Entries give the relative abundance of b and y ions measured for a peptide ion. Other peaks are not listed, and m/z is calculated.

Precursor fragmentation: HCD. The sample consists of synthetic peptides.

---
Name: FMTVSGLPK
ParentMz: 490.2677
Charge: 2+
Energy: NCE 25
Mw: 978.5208
mz_values: [147.1128, 244.1656, 279.1162, 300.6894, 351.2133, 357.2496, 380.1638, 414.2711, 416.7335, 479.2323, 501.3031, 566.2643, 600.3715, 623.2858, 701.4192, 832.4597]
intensity_values: [1.6, 23.3, 29.5, 0.2, 1.9, 0.9, 7.1, 3.6, 2.9, 0.3, 17.7, 0.2, 15.4, 0.2, 100.0, 10.9]
ion: ["y1", "y2", "b2", "y6++", "y7++", "y3", "b3", "y4", "y8++", "b4", "y5", "b5", "y6", "b6", "y7", "y8"]

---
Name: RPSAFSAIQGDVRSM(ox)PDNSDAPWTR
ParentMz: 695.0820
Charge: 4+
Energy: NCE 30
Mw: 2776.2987
mz_values: [175.1190, 254.1611, 276.1666, 280.1530, 315.6715, 323.6690, 359.1876, 412.2303, 415.7296, 462.2459, 479.7589, 508.2696, 559.2987, 579.7623, 611.2967, 630.3358, 646.3307, 678.3217, 693.3679, 717.3679, 736.8839, 745.3628, 774.8466, 810.4016, 824.3808, 830.4519, 832.3948, 881.8943, 910.4050, 916.4414, 946.4377, 974.4343, 1030.9763, 1066.4949, 1074.4923, 1110.0109, 1130.5588, 1158.5175]
intensity_values: [4.7, 0.8, 1.8, 11.8, 2.1, 2.4, 7.8, 1.9, 4.6, 4.2, 1.9, 2.3, 30.3, 4.9, 1.6, 33.3, 12.7, 2.5, 2.3, 100.0, 1.4, 13.5, 1.9, 15.2, 19.6, 27.4, 8.9, 5.3, 40.3, 4.6, 10.6, 27.6, 2.6, 1.8, 2.7, 2.0, 1.9, 1.8]
ion: ["y1", "b2", "y2", "y4++", "y5++", "b6++", "b7++", "b4", "b8++", "y3", "b9++", "b10++", "y4", "y10++", "b17+++", "y5", "b6", "b19+++", "b13++", "b7", "b14++", "y6", "y13++", "b15++", "y14++", "b8", "y7", "y15++", "y16++", "b17++", "y8", "y17++", "y18++", "y19++", "b20++", "y20++", "b11", "y10"]

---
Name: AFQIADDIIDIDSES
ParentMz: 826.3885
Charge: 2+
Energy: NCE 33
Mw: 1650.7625
mz_values: [219.1128, 322.1245, 347.1714, 437.1514, 460.2554, 531.2925, 646.3195, 761.3464, 874.4305, 1102.5415]
intensity_values: [40.4, 12.0, 100.0, 18.9, 50.1, 19.8, 16.9, 38.5, 48.7, 14.4]
ion: ["b2", "y3", "b3", "y4", "b4", "b5", "b6", "b7", "b8", "b10"]

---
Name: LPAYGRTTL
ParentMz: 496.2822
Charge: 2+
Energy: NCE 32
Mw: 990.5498
mz_values: [132.1019, 211.1441, 233.1496, 282.1812, 334.1973, 355.6952, 391.2138, 430.7349, 439.7402, 445.2445, 490.2984, 547.3198, 658.3671, 710.3832, 759.4148, 781.4203, 860.4625, 878.4730]
intensity_values: [2.4, 12.0, 1.0, 4.0, 0.4, 1.5, 0.4, 2.7, 96.3, 0.8, 1.3, 25.4, 0.2, 76.3, 0.2, 100.0, 0.8, 31.7]
ion: ["y1", "b2", "y2", "b3", "y3", "y6++", "y7++", "b8++", "y8++", "b4", "y4", "y5", "b6", "y6", "b7", "y7", "b8", "y8"]

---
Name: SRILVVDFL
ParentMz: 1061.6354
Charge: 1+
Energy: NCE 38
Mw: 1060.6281
mz_values: [244.1404, 279.1703, 357.2245, 470.3085, 569.3770, 668.4454, 783.4723]
intensity_values: [29.0, 5.0, 8.4, 16.5, 20.7, 9.5, 100.0]
ion: ["b2", "y2", "b3", "b4", "b5", "b6", "b7"]